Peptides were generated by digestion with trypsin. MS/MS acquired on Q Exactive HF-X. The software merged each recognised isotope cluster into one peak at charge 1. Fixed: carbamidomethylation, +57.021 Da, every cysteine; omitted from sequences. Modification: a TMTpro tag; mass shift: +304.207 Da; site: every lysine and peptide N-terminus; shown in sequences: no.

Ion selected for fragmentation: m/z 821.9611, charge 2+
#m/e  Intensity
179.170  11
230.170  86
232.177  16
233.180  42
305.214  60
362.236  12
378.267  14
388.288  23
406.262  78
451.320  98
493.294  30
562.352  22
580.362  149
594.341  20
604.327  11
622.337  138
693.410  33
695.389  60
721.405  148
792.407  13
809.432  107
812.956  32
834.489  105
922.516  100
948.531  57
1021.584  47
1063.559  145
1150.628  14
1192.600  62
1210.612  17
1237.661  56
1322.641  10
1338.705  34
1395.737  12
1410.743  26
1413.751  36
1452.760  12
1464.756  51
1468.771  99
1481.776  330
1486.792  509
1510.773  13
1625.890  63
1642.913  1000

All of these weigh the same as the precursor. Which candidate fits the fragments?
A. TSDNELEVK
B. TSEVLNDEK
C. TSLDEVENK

Answer B: TSEVLNDEK. The b and y ion matches total 6 for A, 16 for B and 8 for C.

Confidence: almost certain, 99%
Explained peaks:
mz,ion
1642.913,precursor+
580.362,y(2)+
721.405,b(4)+
1063.559,b(7)+
622.337,b(3)+
809.432,y(4)+
834.489,b(5)+
922.516,y(5)+
451.320,y(1)+
406.262,b(1)+
1192.600,b(8)+
305.214,whole tag
695.389,y(3)+
948.531,b(6)+
1237.661,y(8)+
1021.584,y(6)+
693.410,a(4)+
812.956,precursor-H2O++
493.294,b(2)+
562.352,y(2)-H2O+
594.341,a(3)+
1150.628,y(7)+
378.267,a(1)+
792.407,y(4)-NH3+
604.327,b(3)-H2O+